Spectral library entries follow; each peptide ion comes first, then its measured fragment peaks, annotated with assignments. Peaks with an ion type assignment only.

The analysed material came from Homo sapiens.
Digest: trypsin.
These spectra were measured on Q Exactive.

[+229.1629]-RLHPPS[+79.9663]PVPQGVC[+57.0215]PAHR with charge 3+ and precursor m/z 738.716
110.071 <5111> "imm(H)"
133.043 <1034> "imm(C(cam))"
158.092 <1373> "y1-NH3"
175.119 <4794> "y1"
198.123 <1333> "internal PQ-CO"
226.118 <2181> "internal PQ"
230.170 <7980> "intact tag"
283.139 <1537> "internal PQG"
295.151 <1117> "y2-NH3"
318.711 <2018> "b3++"
362.110 <1045> "internal PPS[+79.9663]"
367.236 <5228> "b4++"
386.270 <2658> "b1"
415.763 <2236> "b5++"
450.273 <8521> "b6-H3PO4++"
463.241 <2096> "y4-NH3"
471.359 <1017> "a2"
480.267 <2361> "y4"
482.329 <924> "b2-NH3"
498.800 <2211> "b7-H3PO4++"
499.355 <1589> "b2"
542.238 <1006> "internal PQGVC[+57.0215]"
548.337 <958> "b8-H3PO4++"
608.418 <4258> "a3"
619.387 <3904> "b3-NH3"
636.412 <7070> "b3"
640.299 <2047> "y5"
796.386 <4179> "y7"
899.541 <1891> "b6-H3PO4"
924.443 <2313> "y8"
1004.474 <1490> "y9-NH3"
1021.497 <9999> "y9"
1217.618 <1125> "y11"
Certainty: 99%

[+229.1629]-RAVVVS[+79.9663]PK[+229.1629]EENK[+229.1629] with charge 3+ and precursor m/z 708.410
230.170 <9999> "intact tag"
369.244 <766> "b5-NH3++"
376.275 <1695> "y1"
386.272 <1629> "b1"
429.313 <371> "a2"
440.280 <1040> "b2-NH3"
457.306 <419> "b2"
490.318 <1204> "y2"
528.381 <751> "a3"
539.349 <1495> "b3-NH3"
556.376 <789> "b3"
601.349 <338> "y3-H2O"
601.860 <3863> "y6++"
619.360 <930> "y3"
627.450 <1039> "a4"
638.417 <1172> "b4-NH3"
655.444 <1120> "b4"
675.750 <1865> "parent-H3PO4+++"
676.085 <3877> "parent-H3PO4+++ isotope"
726.516 <951> "a5"
730.386 <457> "y4-H2O"
737.483 <555> "b5-NH3"
748.402 <974> "y4"
754.513 <621> "b5"
820.490 <386> "y11-H3PO4++"
823.533 <3449> "b6-H3PO4"
Certainty: 99%

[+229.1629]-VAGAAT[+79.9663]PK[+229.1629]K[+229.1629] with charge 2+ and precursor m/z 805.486
230.170 <9999> "intact tag"
301.243 <2540> "a1"
329.238 <2177> "b1"
372.280 <289> "a2"
376.275 <1522> "y1"
400.274 <1972> "b2"
427.323 <238> "internal PK[+229.1629]-CO"
455.318 <700> "internal PK[+229.1629]"
457.293 <1247> "b3"
500.339 <811> "a4"
528.334 <1674> "b4"
571.377 <225> "a5"
592.383 <275> "y8-H3PO4++"
599.369 <1257> "b5"
682.407 <4124> "b6-H3PO4"
733.539 <243> "y2"
756.497 <5929> "parent-H3PO4++"
830.586 <5552> "y3"
913.624 <649> "y4-H3PO4"
984.659 <832> "y5-H3PO4"
1112.718 <652> "y7-H3PO4"
1183.751 <1132> "y8-H3PO4"
Certainty: 99%

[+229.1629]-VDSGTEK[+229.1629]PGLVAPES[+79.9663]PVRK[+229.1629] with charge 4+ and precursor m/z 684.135
230.170 <9999> "intact tag"
268.165 <1039> "internal PGL"
301.243 <919> "a1"
329.238 <742> "b1"
364.752 <3527> "y4++"
376.275 <3227> "y1"
399.263 <949> "y5-H3PO4++"
444.265 <1902> "b2"
512.310 <941> "y7-H3PO4++"
515.350 <596> "y2-NH3"
547.829 <608> "y8-H3PO4++"
584.360 <1439> "internal EK[+229.1629]P"
588.338 <1892> "b7++"
659.639 <3091> "parent-H3PO4++++"
659.890 <3708> "parent-H3PO4++++ isotope"
665.373 <1371> "b9++"
721.915 <1797> "b10++"
730.942 <1167> "y12-H3PO4++"
731.440 <1318> "y12-H3PO4++ isotope"
771.449 <1398> "b11++"
806.967 <1091> "b12++"
818.407 <1237> "b6"
1023.613 <1659> "y7-H3PO4"
1094.650 <833> "y8-H3PO4"
1460.875 <732> "y12-H3PO4"
Certainty: 99%

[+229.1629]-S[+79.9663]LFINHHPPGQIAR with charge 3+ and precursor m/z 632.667
110.071 <9999> "imm(H)"
120.081 <257> "imm(F)"
158.092 <234> "y1-NH3"
175.119 <897> "y1"
186.087 <272> "internal GQ"
230.170 <2099> "intact tag"
235.118 <415> "internal HP"
283.139 <1268> "internal PGQ"
321.190 <349> "y6++"
369.716 <553> "y7++"
380.192 <825> "internal PPGQ"
396.223 <319> "internal PGQI"
397.168 <473> "b1"
412.275 <1177> "b2-H3PO4"
493.275 <331> "internal PPGQI"
544.320 <802> "y5"
559.343 <870> "b3-H3PO4"
564.312 <363> "internal PPGQIA"
624.344 <380> "y6-NH3"
629.325 <445> "a3"
641.372 <2247> "y6"
657.319 <690> "b3"
672.427 <615> "b4-H3PO4"
721.397 <1048> "y7-NH3"
738.424 <5400> "y7"
742.405 <284> "a4"
770.406 <329> "b4"
786.469 <1597> "b5-H3PO4"
875.483 <290> "y8"
884.445 <639> "b5"
923.529 <455> "b6-H3PO4"
Certainty: 99%

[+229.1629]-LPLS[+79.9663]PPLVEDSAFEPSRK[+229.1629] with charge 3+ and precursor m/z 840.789
120.080 <572> "imm(F)"
183.149 <1182> "internal PL-CO"
211.143 <1144> "internal PL"
230.170 <9999> "intact tag"
308.196 <566> "internal PPL"
315.258 <3969> "a1"
343.253 <5512> "b1"
350.219 <363> "y4-NH3++"
358.733 <963> "y4++"
376.275 <1192> "y1"
407.264 <399> "internal PPLV"
440.305 <529> "b2"
525.394 <419> "a3"
553.390 <592> "b3"
575.823 <1717> "y8++"
622.410 <3095> "b4-H3PO4"
633.338 <349> "y9++"
651.334 <321> "internal PPLVED"
697.860 <232> "y10++"
698.361 <246> "y10++ isotope"
699.433 <1658> "y4-NH3"
716.459 <1706> "y4"
747.391 <453> "y11++"
803.933 <346> "y12++"
845.498 <326> "y5"
852.459 <1225> "y13++"
892.478 <460> "y14-NH3++"
900.985 <1323> "y14++"
935.496 <440> "y15-H3PO4++"
935.997 <717> "y15-H3PO4++ isotope"
975.542 <270> "y6-NH3"
992.570 <447> "y6"
1063.606 <326> "y7"
1133.619 <301> "y8-NH3"
1150.638 <1141> "y8"
1265.661 <523> "y9"
1377.691 <241> "y10-NH3"
1394.708 <920> "y10"
1493.775 <579> "y11"
1703.909 <460> "y13"
1704.911 <607> "y13 isotope"
Certainty: 99%